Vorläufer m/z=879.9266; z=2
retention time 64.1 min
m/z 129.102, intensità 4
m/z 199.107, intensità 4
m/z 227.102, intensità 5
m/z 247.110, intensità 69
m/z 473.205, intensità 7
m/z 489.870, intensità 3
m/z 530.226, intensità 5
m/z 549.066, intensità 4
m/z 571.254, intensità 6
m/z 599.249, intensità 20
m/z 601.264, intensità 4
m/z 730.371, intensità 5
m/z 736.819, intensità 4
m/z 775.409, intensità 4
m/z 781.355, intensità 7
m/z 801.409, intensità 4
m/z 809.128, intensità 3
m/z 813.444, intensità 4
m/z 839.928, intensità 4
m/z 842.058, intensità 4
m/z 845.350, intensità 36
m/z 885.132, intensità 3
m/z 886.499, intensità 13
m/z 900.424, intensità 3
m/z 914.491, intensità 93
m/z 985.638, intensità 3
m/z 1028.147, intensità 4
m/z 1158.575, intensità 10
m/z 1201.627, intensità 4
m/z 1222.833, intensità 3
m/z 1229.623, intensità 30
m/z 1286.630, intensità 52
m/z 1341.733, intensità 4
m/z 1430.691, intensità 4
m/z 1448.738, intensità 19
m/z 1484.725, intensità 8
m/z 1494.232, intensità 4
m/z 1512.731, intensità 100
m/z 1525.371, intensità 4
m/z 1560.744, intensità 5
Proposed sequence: TPMLMRALPM(+15.99)AGPEPM, probability 99%
PTMs: oxidation on M10
Monoisotopic mass: 1757.8337 Da
Bond coverage: 8 of 15
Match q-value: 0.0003
Residues whose order the peaks leave open: T1-P2, M3-R6, P9-M10, P13-E14, P15-M16
Ions assigned:
247.11 → y2
473.21 → y4
530.23 → y5
601.26 → y6
845.35 → y8
1560.74 → y14
199.11 → b2
730.37 → b6
801.41 → b7
914.49 → b8
1158.58 → b10
1229.62 → b11
1286.63 → b12
1512.73 → b14
781.36 → y8-CH4SO
1448.74 → b14-CH4SO
886.50 → a8
1201.63 → a11
227.10 → PE internal
599.25 → PM(+15.99)AGPE internal

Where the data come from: The sample originates from Bos taurus. Take into account that no protease digestion was applied to these peptides.